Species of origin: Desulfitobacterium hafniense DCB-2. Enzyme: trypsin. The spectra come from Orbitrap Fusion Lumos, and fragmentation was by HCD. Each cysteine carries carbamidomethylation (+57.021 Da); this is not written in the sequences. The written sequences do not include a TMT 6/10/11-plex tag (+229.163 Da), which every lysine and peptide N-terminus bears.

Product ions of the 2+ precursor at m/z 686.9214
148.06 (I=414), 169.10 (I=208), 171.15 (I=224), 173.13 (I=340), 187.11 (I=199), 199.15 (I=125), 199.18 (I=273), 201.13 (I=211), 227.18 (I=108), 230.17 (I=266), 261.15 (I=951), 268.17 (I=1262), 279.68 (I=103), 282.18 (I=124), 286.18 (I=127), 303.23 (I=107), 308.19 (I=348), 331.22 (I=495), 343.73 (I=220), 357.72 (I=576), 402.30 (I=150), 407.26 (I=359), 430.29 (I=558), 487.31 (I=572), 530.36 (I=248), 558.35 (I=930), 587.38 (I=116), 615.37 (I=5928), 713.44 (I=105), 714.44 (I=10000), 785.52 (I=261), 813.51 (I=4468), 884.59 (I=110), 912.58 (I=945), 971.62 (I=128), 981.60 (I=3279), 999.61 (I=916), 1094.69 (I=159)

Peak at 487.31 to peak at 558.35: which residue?
Observed difference: 71.04. Matching residue: alanine (A). Residue mass: 71.04.

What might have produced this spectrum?
1. TVGAGVVVSIIE (0.99)

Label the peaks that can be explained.
714.44 b6 | 615.37 b5 | 813.51 b7 | 981.60 b9-H2O | 268.17 internal-VVS-H2O | 261.15 y2 | 912.58 b8 | 558.35 b4 | 999.61 b9 | 487.31 b3 | 430.29 b2 | 331.22 b1 | 148.06 y1 | 173.13 internal-SI-CO | 199.18 internal-II-CO | 230.17 tag ion | 785.52 a7 | 530.36 a4 | 171.15 internal-VV-CO | 201.13 internal-SI | 169.10 internal-VS-H2O | 187.11 internal-VS | 1094.69 b10-H2O | 402.30 a2 | 971.62 a9 | 286.18 internal-VVS | 199.15 internal-VV | 587.38 a5 | 884.59 a8 | 227.18 internal-II | 303.23 a1

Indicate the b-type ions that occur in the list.
b1, b2, b3, b4, b5, b6, b7, b8 and b9.

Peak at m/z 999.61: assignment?
At m/z 999.61 the ion is b9, which denotes the first 9 residues (TVGAGVVVS), charge 1+.

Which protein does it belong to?
Elongation factor Tu (tuf, B8G1W4), residues 389 to 400.